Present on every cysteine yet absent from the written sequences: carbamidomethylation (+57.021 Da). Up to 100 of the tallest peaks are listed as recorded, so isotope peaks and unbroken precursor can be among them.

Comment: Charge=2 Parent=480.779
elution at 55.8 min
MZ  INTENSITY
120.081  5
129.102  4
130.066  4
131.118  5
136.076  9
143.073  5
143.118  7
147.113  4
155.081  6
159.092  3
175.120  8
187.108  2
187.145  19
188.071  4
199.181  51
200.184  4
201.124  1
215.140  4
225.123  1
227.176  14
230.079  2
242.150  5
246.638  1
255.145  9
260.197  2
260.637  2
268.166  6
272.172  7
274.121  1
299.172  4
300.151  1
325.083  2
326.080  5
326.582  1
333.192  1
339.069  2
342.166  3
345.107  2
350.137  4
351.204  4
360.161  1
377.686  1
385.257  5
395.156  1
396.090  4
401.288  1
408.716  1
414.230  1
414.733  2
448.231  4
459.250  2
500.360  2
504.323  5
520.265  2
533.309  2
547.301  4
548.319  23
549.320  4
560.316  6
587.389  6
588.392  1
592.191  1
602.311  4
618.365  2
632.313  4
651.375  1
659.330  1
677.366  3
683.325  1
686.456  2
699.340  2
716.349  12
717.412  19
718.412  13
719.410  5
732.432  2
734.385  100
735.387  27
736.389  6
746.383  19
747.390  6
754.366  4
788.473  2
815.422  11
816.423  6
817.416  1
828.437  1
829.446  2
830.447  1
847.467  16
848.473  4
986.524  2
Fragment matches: 734.385 (y(6)), 199.181 (a(2)), 735.387 (y(6) 13C), 548.319 (y(4)), 847.467 (y(7)), 227.176 (b(2)), 136.076 (immonium Y), 255.145 (y(2)-NH3), 175.120 (y(1)), 272.172 (y(2)), 736.389 (y(6) 13C2), 385.257 (y(3)), 200.184 (a(2) 13C), 549.320 (y(4) 13C), 848.473 (y(7) 13C), 350.137 (GEY internal), 677.366 (y(5))
Candidate sequences:
1. LLGEYLPR (confidence 0.99)
Modifications: none
Chemical formula: C45H73N11O12
Monoisotopic mass: 959.5440 Da
Share of listed intensity explained: 51%
Cleavages seen: 7 of 7
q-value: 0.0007
Observed mass: 959.543 Da
Order taken from the database: none

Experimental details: Enzyme: trypsin. Instrument = Q Exactive; fragmentation = HCD.